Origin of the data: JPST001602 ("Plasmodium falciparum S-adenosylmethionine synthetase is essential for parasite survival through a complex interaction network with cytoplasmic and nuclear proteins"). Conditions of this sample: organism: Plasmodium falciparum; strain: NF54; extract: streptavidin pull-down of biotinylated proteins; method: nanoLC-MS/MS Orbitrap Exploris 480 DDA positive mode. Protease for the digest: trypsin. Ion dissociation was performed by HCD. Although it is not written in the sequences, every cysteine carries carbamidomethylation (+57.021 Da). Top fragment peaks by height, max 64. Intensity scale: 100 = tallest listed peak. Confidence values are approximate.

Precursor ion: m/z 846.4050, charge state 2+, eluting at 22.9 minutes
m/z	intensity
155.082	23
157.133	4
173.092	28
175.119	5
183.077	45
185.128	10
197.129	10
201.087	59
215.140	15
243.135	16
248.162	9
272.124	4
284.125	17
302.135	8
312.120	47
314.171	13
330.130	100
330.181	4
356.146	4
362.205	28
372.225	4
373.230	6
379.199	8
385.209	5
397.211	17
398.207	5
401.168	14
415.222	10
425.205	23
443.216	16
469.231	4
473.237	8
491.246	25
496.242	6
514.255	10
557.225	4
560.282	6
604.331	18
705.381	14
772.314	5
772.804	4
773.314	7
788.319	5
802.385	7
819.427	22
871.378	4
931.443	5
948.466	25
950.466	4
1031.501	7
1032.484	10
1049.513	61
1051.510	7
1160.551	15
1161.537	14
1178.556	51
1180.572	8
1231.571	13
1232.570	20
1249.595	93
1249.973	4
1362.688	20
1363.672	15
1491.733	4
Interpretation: EAEIAETENTLENTK (firm)
Precursor error: +3.4 ppm
Share of listed intensity explained: 82%
Bond coverage: 12 of 14
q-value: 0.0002
Precursor neutral mass: 1690.795 Da
Ions assigned: 157.133 is IA-CO internal | 173.092 is a2 | 183.077 is b2-H2O | 185.128 is IA internal | 197.129 is TL-H2O internal | 201.087 is b2 | 215.140 is TL internal | 243.135 is EI internal | 248.162 is y2 | 302.135 is a3 | 312.120 is b3-H2O | 314.171 is AEI internal | 330.130 is b3 | 362.205 is y3 | 385.209 is AEIA internal | 415.222 is a4 | 425.205 is b4-H2O | 443.216 is b4 | 473.237 is y4-H2O | 491.246 is y4 | 496.242 is b5-H2O | 514.255 is b5 | 604.331 is y5 | 705.381 is y6 | 819.427 is y7 | 931.443 is y8-NH3 | 948.466 is y8 | 1031.501 is y9-H2O | 1032.484 is y9-NH3 | 1049.513 is y9 | 1160.551 is y10-H2O | 1161.537 is y10-NH3 | 1178.556 is y10 | 1231.571 is y11-H2O | 1232.570 is y11-NH3 | 1249.595 is y11 | 1362.688 is y12 | 1491.733 is y13